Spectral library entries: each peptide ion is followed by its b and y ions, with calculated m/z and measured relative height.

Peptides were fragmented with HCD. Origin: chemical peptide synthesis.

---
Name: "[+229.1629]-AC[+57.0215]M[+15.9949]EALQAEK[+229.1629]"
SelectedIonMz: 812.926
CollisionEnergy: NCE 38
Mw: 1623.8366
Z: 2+
productMz: [376.276, 301.207, 576.355, 704.414, 461.238, 817.498, 888.535, 505.318, 1017.578, 808.353, 1049.496, 921.437, 737.316, 1249.575, 1120.533]
relInt: [100, 66, 66, 54, 51, 50, 42, 39, 24, 17, 12, 10, 8, 7, 6]
annotation: ["y1+", "b1+", "y3+", "y4+", "b2+", "y5+", "y6+", "y2+", "y7+", "b5+", "b7+", "b6+", "b4+", "b9+", "b8+"]

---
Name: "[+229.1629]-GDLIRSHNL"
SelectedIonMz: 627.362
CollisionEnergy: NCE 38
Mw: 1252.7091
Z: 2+
productMz: [402.219, 504.793, 852.505, 515.303, 561.815, 392.748, 383.204, 739.421, 470.236, 626.337, 436.264, 246.145, 287.192, 784.488, 871.520, 1008.579, 132.102]
relInt: [100, 55, 53, 46, 41, 33, 22, 19, 14, 13, 12, 11, 11, 8, 4, 3, 2]
annotation: ["b2+", "b7++", "y7+", "b3+", "b8++", "b5++", "y3+", "y6+", "y4+", "y5+", "b6++", "y2+", "b1+", "b5+", "b6+", "b7+", "y1+"]

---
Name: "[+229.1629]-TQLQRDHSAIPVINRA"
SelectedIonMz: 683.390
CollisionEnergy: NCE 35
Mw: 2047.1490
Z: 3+
productMz: [669.404, 690.383, 486.277, 633.841, 788.444, 1077.616, 598.323, 940.557, 738.905, 674.876, 782.488, 853.525, 572.352, 902.007, 428.764, 459.276, 554.807, 331.218, 473.283, 859.476, 1192.643, 335.206, 360.199, 246.156]
relInt: [100, 75, 63, 51, 29, 25, 17, 16, 15, 14, 13, 13, 12, 12, 11, 9, 9, 8, 8, 8, 8, 6, 6, 4]
annotation: ["y6+", "b10++", "b6++", "b9++", "b12++", "y10+", "b8++", "y9+", "y13++", "y12++", "y7+", "y8+", "y5+", "b14++", "b5++", "b2+", "b7++", "b1+", "y4+", "y15++", "y11+", "y6++", "y3+", "y2+"]

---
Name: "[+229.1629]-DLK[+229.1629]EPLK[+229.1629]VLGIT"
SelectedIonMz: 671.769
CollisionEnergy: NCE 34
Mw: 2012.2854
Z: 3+
productMz: [472.794, 345.197, 408.273, 577.863, 835.055, 1069.718, 756.492, 891.079, 806.026, 120.066, 458.281, 521.321, 859.581, 862.568, 944.582, 233.150, 430.294, 778.513, 815.539, 1198.761]
relInt: [100, 38, 21, 19, 19, 19, 17, 17, 10, 8, 8, 8, 6, 6, 6, 4, 4, 4, 2, 2]
annotation: ["b4++", "b1+", "b3++", "b6++", "y11++", "y8+", "b7++", "b10++", "b8++", "y1+", "b2+", "b5++", "y6+", "b9++", "b4+", "y2+", "y6++", "y10++", "b3+", "y9+"]

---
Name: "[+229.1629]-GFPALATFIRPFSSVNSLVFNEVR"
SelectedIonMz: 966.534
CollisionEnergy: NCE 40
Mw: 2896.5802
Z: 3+
productMz: [434.260, 287.192, 274.187, 175.119, 602.350, 1232.671, 1594.822, 715.434, 1011.554, 786.471, 887.519, 1068.096, 968.038, 1077.569, 1350.701, 664.341, 652.390, 861.482, 1034.587, 1117.630, 911.017, 1263.669, 963.526, 763.410, 876.494, 1176.637, 1147.671, 517.273, 1148.626, 1362.242, 403.230, 531.313, 1092.084, 1184.145, 1306.205, 1497.770, 932.507, 1056.565, 817.966, 1248.186, 1312.707, 774.450]
relInt: [100, 97, 87, 77, 76, 68, 65, 58, 51, 46, 37, 31, 29, 24, 24, 22, 20, 20, 20, 20, 19, 18, 15, 14, 14, 13, 12, 11, 11, 11, 9, 9, 8, 8, 8, 8, 6, 5, 4, 4, 4, 3]
annotation: ["b2+", "b1+", "y2+", "y1+", "b4+", "y22++", "y14+", "b5+", "b17++", "b6+", "b7+", "b18++", "b16++", "y9+", "y12+", "y5+", "b10++", "b14++", "b8+", "b19++", "b15++", "y11+", "y8+", "y6+", "y7+", "y10+", "b9+", "y4+", "y20++", "b23++", "y3+", "b3+", "y19++", "y21++", "y23++", "y13+", "y16++", "y18++", "b13++", "b21++", "b22++", "b12++"]

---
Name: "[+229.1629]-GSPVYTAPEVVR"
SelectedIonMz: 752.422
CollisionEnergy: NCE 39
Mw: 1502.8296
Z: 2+
productMz: [175.119, 374.224, 570.345, 287.192, 1130.620, 373.256, 905.493, 1131.588, 733.408, 834.456, 599.351, 934.499, 771.436, 670.388, 274.187, 1217.652, 1329.725, 1033.568, 1230.657, 471.276, 502.298, 565.814]
relInt: [100, 94, 57, 53, 47, 46, 42, 36, 34, 33, 28, 24, 19, 17, 12, 10, 9, 7, 6, 4, 2, 1]
annotation: ["y1+", "b2+", "b4+", "b1+", "y10+", "y3+", "b7+", "b9+", "b5+", "b6+", "y5+", "y8+", "y7+", "y6+", "y2+", "y11+", "b11+", "y9+", "b10+", "b3+", "y4+", "y10++"]

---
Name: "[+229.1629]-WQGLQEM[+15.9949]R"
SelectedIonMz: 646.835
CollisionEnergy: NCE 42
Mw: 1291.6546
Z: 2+
productMz: [601.330, 175.119, 416.250, 714.414, 842.472, 544.308, 971.515, 322.154, 749.361]
relInt: [100, 93, 69, 69, 53, 51, 28, 12, 3]
annotation: ["b3+", "y1+", "b1+", "b4+", "b5+", "b2+", "b6+", "y2+", "y6+"]

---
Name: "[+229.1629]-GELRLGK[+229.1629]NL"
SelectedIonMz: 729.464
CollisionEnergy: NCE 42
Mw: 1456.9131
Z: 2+
productMz: [416.234, 521.850, 660.424, 663.917, 773.508, 685.419, 529.318, 465.308, 606.895, 1042.693, 287.192, 855.525, 603.403, 929.609, 586.372, 343.213, 798.503]
relInt: [100, 96, 66, 65, 56, 44, 38, 37, 35, 32, 31, 25, 18, 10, 8, 7, 6]
annotation: ["b2+", "y7++", "y4+", "b8++", "y5+", "b4+", "b3+", "y6++", "b7++", "y7+", "b1+", "b6+", "y3+", "y6+", "y8++", "b4++", "b5+"]

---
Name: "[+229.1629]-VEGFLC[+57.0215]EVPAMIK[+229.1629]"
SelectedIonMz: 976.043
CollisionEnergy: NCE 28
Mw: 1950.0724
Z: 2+
productMz: [788.490, 1163.597, 376.276, 458.281, 329.239, 1064.528, 662.371, 775.455, 887.559, 1176.632, 489.360, 1289.716, 1493.806, 1016.601, 515.303, 1622.848, 935.486, 620.400, 1575.811, 1331.687, 1462.727, 691.437, 1436.784]
relInt: [100, 55, 46, 31, 29, 25, 24, 24, 23, 19, 15, 11, 11, 10, 9, 9, 8, 7, 7, 5, 5, 3, 3]
annotation: ["y5+", "b8+", "y1+", "b2+", "b1+", "b7+", "b4+", "b5+", "y6+", "y8+", "y2+", "y9+", "y11+", "y7+", "b3+", "y12+", "b6+", "y3+", "b12+", "b10+", "b11+", "y4+", "y10+"]

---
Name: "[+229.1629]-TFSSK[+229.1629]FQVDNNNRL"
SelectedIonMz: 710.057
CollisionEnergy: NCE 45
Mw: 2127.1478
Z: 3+
productMz: [630.332, 331.218, 505.308, 642.871, 478.286, 565.318, 578.842, 749.919, 288.203, 652.350, 745.359, 516.289, 1119.554, 402.246, 844.427, 972.486, 692.405, 132.102, 899.476, 920.983]
relInt: [100, 69, 51, 35, 32, 30, 29, 22, 20, 19, 14, 11, 11, 10, 8, 7, 6, 5, 5, 4]
annotation: ["y5+", "b1+", "b5++", "b7++", "b2+", "b3+", "b6++", "b9++", "y2+", "b4+", "y6+", "y4+", "y9+", "y3+", "y7+", "y8+", "b8++", "y1+", "y13++", "b12++"]

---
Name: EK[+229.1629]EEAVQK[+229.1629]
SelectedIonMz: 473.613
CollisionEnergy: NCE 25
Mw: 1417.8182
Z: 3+
productMz: [504.334, 376.276, 816.430, 487.308, 603.403, 408.719, 458.253, 302.205, 745.393, 616.350, 674.440, 252.671, 915.498, 373.200, 244.158, 308.679, 337.724, 522.282]
relInt: [100, 50, 31, 30, 28, 21, 17, 16, 14, 13, 13, 12, 12, 10, 6, 4, 3, 3]
annotation: ["y2+", "y1+", "b5+", "b2+", "y3+", "b5++", "b6++", "y3++", "b4+", "b3+", "y4+", "y2++", "b6+", "b4++", "b2++", "b3++", "y4++", "b7++"]

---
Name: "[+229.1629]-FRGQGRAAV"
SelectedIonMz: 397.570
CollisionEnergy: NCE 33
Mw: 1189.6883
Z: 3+
productMz: [118.086, 473.283, 377.239, 267.173, 658.363, 189.123, 388.224, 601.342, 590.361, 359.714, 295.684]
relInt: [100, 98, 80, 58, 58, 45, 35, 30, 27, 18, 10]
annotation: ["y1+", "y5+", "b1+", "b2++", "y7+", "y2+", "b5++", "y6+", "b3+", "b4++", "b3++"]